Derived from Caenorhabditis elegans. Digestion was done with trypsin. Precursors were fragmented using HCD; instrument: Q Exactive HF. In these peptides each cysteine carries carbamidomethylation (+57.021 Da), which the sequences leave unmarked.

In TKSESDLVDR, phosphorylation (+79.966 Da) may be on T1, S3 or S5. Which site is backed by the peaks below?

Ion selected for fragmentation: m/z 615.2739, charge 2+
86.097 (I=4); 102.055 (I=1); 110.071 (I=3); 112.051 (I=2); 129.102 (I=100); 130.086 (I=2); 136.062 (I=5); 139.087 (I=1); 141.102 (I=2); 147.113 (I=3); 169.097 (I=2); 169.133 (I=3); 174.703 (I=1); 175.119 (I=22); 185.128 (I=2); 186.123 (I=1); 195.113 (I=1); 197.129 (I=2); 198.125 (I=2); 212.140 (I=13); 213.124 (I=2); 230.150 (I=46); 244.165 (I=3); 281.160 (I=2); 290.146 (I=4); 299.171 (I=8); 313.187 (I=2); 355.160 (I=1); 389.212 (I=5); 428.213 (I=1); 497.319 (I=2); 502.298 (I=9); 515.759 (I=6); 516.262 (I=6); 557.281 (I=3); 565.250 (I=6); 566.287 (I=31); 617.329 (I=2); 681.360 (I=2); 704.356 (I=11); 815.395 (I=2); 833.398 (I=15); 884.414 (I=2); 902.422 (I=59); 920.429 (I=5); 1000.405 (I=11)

The peptide is TKS[+79.9663]ESDLVDR, with the modification on S3. It is S3, and not T1, that fits b2 at 230.150 and y8 at 1000.405. The assignment to S3 agrees with y6 at 704.356 and y7 at 833.398, while the assignment to S5 does not.

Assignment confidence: 0.99
Peak labels:
175.119  y1
290.146  y2
389.212  y3
502.298  y4
617.329  y5
704.356  y6
833.398  y7
1000.405  y8
230.150  b2
815.395  y7-18
902.422  y8-98
515.759  y9-98^2+
212.140  b2-18
213.124  b2-17
299.171  b3-98
428.213  b4-98
566.287  precursor-98^2+
86.097  Imm-L/I
102.055  Imm-E
516.262  y9-98^2+ iso1